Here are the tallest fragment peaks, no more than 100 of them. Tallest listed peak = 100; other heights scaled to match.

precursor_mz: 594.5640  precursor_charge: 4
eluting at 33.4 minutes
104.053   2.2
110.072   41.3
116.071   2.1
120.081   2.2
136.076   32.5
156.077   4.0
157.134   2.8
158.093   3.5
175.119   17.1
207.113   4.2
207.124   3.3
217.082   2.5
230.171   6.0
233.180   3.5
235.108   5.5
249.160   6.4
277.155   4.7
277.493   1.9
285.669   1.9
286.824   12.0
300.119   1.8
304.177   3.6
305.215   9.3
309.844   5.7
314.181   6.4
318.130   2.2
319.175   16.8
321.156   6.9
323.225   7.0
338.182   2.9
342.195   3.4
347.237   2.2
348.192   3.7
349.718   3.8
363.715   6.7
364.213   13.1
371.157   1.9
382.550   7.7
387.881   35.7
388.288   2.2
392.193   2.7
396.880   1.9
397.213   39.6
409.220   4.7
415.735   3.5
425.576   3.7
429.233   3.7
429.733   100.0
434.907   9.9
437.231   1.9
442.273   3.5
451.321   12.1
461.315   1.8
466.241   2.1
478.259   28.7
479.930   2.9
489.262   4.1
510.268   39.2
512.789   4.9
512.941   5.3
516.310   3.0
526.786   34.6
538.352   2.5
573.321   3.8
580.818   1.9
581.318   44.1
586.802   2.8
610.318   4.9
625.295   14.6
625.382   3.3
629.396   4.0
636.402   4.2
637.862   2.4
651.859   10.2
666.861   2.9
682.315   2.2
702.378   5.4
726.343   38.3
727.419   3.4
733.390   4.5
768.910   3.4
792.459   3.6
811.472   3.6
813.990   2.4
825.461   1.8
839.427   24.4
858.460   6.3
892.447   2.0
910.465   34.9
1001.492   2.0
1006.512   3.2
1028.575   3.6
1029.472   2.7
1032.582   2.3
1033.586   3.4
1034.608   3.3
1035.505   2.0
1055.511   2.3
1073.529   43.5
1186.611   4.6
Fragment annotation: y1 +R at 175.12 | y2 +Y at 338.18 | y3 +A at 409.22 | y4 +T at 510.27 | y5 +D at 625.30 | y6 +T at 726.34 | y7 +I at 839.43 | y8 +A at 910.47 | y9 +Y at 1073.53 | y10 +I at 1186.61 | b1 +[+304.2071]-R at 461.32 | b3 +HE at 727.42 | b3++ at 364.21 | b4 +M at 858.46 | b4++ at 429.73 | b4+++ at 286.82 | b5++ +P at 478.26 | b5+++ at 319.18 | b6++ +P at 526.79 | b7+++ +H at 397.21 | b8++ +I at 651.86 | b8+++ at 434.91 | b9++ +Y at 733.39 | b9+++ at 489.26 | b10++ +A at 768.91 | b10+++ at 512.94 | y1-NH3 at 158.09 | y2-NH3 at 321.16 | y3-NH3 at 392.19 | y8-H2O at 892.45 | y9-H2O at 1055.51 | b7-NH3++ at 586.80 | int(YA-CO) at 207.11 | int(TD) at 217.08 | int(YA) at 235.11 | int(IY-CO) at 249.16 | int(IY) at 277.16 | int(TDT-H2O) at 300.12 | int(TDT) at 318.13 | int(IYA) at 348.19 | immonium M at 104.05 | immonium H at 110.07 | immonium Y at 136.08 | whole tag at 305.22
ID: [+304.2071]-RHEMPPHIYAITDTAYR
ID confidence: almost certain
Modifications: a TMTpro tag on the N-terminus | Elemental formula: C100[13C]7H164N28[15N]2O29S | Precursor mass error: +3.9 ppm | Backbone bonds with an ion: 15 of 16 | Protein match: Myosin-9 (MYH9, P35579) | Protein positions: 143-159 | Species: Homo sapiens | Residues the ladder does not order: H2-E3

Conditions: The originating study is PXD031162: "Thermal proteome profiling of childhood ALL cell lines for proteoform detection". Origin (species): Homo sapiens. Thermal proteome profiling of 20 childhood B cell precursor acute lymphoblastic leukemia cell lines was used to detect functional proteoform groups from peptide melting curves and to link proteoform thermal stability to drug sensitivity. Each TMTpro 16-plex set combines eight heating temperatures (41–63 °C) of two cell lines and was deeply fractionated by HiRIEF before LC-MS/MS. Experimental condition: material: cells; health: childhood B cell precursor acute lymphoblastic leukemia; extract: soluble protein after heat treatment; fraction: 55. Enzyme used for proteolysis: trypsin. Which instrument and fragmentation? Q Exactive HF and HCD.